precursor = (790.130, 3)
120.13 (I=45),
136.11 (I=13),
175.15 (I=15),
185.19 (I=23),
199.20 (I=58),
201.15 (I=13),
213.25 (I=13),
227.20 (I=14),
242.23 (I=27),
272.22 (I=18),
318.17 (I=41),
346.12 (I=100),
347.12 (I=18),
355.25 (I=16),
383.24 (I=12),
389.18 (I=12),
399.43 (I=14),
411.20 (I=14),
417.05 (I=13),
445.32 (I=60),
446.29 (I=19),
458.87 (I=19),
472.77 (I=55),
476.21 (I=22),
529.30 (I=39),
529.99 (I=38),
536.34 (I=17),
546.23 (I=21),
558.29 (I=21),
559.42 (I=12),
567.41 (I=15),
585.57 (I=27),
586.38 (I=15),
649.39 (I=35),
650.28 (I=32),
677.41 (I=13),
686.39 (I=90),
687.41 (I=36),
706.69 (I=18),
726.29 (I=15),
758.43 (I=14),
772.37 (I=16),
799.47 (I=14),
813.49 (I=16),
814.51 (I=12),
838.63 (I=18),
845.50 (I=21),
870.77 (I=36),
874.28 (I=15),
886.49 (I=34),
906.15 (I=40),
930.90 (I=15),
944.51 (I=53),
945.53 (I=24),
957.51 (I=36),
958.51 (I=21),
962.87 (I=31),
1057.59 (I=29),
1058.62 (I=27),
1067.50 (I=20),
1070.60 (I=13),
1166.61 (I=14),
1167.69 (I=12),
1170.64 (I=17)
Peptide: LPAHMVPVVLLQLASLPLSANGK
Probability: 99%
Mods: none | Chemical formula: C109H186N28O28S | Calculated mass: 2367.3712 Da | Bonds covered: 13 of 22 | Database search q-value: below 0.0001 | Neutral mass: 2367.368 Da | Residues whose order the peaks leave open: L1-V6, P7-V8, P17-L18, N21-K23
Identified fragments:
318.17: y3
389.18: y4
472.77: b9^2
476.21: y5
529.30: b10^2
649.39: b6
686.39: y7
687.41: y7 13C
706.69: b13^2
799.47: y8
845.50: b8
886.49: y9
944.51: b9
945.53: b9 13C
957.51: y10
958.51: y10 13C
1057.59: b10
1070.60: y11
1170.64: b11

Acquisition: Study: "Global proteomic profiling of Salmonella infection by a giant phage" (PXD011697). Recorded for this sample: organism: Salmonella enterica serovar Typhimurium; material: cells; medium: M9CA medium with glucose. Protein cleavage by trypsin. These spectra were measured on Orbitrap Fusion Lumos. MS2 resolution: low (0.5 m/z tolerance).